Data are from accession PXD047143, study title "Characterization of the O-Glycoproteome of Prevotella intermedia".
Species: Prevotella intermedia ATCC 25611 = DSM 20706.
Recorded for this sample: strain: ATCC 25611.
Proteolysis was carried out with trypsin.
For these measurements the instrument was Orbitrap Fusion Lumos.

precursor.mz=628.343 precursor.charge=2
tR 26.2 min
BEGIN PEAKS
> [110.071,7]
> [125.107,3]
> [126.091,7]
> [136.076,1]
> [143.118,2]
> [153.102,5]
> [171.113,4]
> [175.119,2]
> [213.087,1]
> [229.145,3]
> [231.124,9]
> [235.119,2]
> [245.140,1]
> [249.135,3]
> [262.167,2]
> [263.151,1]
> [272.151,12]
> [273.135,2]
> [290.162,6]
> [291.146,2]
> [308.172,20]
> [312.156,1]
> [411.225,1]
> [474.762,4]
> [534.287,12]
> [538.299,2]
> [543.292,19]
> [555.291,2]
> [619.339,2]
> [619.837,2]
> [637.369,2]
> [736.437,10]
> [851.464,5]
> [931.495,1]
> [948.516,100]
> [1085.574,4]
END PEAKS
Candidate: [Acetyl]-KHPDVVYSLR
Chance of being right: 0.90
Other possibilities: none
Modifications: acetylation on the N-terminus | Intensity explained: 81% | Neutral mass: 1254.671 Da | Order not fixed by the main ion series: Y7-L9
Fragment ions:
immonium H: 110.071
immonium Y: 136.076
a1+: 143.118
b1+: 171.113
y1+: 175.119
PD internal: 213.087
HP internal: 235.119
b2-H2O+: 290.162
b2-NH3+: 291.146
b2+: 308.172
PDV internal: 312.156
PDVV internal: 411.225
y8++: 474.762
y9-H2O++: 534.287
y4+: 538.299
y9++: 543.292
precursor-H2O++: 619.339
precursor-NH3++: 619.837
y5+: 637.369
y6+: 736.437
y7+: 851.464
y8-NH3+: 931.495
y8+: 948.516
y9+: 1085.574